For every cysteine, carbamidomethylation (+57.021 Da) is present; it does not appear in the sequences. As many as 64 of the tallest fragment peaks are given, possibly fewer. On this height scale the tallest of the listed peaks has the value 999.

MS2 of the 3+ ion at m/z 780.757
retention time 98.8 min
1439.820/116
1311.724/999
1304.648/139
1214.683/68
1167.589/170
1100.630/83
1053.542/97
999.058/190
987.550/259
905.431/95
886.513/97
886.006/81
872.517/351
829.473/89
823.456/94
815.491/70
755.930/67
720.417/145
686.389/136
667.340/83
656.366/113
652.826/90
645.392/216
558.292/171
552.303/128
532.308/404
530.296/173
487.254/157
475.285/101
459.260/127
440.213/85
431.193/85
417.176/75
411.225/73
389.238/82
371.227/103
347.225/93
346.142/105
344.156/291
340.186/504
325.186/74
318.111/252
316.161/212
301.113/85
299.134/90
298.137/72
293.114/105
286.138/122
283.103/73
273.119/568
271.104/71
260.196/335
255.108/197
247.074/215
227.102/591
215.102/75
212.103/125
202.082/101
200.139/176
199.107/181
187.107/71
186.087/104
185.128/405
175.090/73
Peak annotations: [(1311.724, "y14"), (227.102, "int. PE"), (273.119, "b3"), (340.186, "int. PEL"), (532.308, "y6"), (872.517, "y10"), (260.196, "y2"), (344.156, "b4"), (987.550, "y11"), (645.392, "y7"), (316.161, "a4"), (255.108, "b3-H2O"), (999.058, "y20^2"), (199.107, "int. PE-CO"), (200.139, "int. AK"), (558.292, "int. PELFA"), (487.254, "int. PELF"), (720.417, "y15^2"), (686.389, "int. PELFAK"), (212.103, "int. PN"), (286.138, "int. IDG"), (1439.820, "y15"), (656.366, "y14^2"), (186.087, "int. NA"), (371.227, "y8-NH3^2"), (202.082, "int. SN"), (475.285, "y5"), (886.513, "y18^2 M+1"), (347.225, "y3"), (829.473, "y17^2"), (440.213, "int. PNID"), (1100.630, "y12"), (886.006, "y18^2"), (325.186, "int. PNI"), (411.225, "int. APEL"), (298.137, "int. APE"), (815.491, "y9"), (1214.683, "y13"), (755.930, "y16^2")]
Possible sequences: {"ASNAPELFAKPNIDGGLIGGASLK": 0.99}
Modified residues: none | Molecular formula: C104H170N28O33 | Calculated monoisotopic mass: 2339.2485 Da | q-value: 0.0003 | Precursor neutral mass: 2339.249 Da | Residues the ladder does not order: A1-N3, P5-E6, G16-L17, G20-A21, L23-K24

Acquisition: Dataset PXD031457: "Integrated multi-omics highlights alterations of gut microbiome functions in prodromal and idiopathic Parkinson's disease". Fecal proteins reduced (DTT), alkylated (iodoacetamide), SP3 bead clean-up, trypsin digestion, two peptide elution fractions; nanoLC on Acclaim PepMap C18 coupled via TriVersa NanoMate to Q Exactive HF, full MS 350-1550 m/z at 120,000 resolution, label-free. Cleavage enzyme: trypsin. The peptides were measured on Q Exactive HF.